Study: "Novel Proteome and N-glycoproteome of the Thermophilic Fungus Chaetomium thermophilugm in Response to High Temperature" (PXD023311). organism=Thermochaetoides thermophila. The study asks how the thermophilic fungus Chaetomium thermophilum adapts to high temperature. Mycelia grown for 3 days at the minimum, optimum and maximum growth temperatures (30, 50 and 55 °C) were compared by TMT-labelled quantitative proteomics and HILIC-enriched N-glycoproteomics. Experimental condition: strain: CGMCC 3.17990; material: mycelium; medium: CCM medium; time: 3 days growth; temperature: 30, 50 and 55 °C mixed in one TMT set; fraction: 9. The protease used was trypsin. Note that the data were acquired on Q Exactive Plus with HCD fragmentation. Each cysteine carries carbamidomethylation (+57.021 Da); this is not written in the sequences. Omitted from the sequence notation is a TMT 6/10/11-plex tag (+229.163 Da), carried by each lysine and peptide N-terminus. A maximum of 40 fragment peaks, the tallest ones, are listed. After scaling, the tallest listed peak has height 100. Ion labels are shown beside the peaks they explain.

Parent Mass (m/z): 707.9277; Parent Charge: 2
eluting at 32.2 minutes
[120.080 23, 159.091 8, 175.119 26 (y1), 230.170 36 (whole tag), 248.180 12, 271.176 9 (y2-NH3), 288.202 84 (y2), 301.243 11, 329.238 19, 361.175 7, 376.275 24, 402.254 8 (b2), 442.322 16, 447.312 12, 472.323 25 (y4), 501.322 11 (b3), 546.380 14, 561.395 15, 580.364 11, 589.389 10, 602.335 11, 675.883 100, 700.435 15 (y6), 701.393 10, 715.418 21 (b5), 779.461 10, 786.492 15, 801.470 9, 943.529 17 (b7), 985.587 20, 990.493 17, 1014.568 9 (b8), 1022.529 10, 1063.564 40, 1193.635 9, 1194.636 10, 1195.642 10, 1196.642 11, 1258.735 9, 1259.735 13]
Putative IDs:
  TAVVDIDALLR: 0.99
Mods: only the fixed ones | Calculated mass: 1413.8394 Da | Error: +1.0 ppm | Cleavages seen: 7 of 10 | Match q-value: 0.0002 | Species: Chaetomium thermophilum | Observed mass: 1413.841 Da | Order taken from the database: T1-A2, V4-D5, I6-D7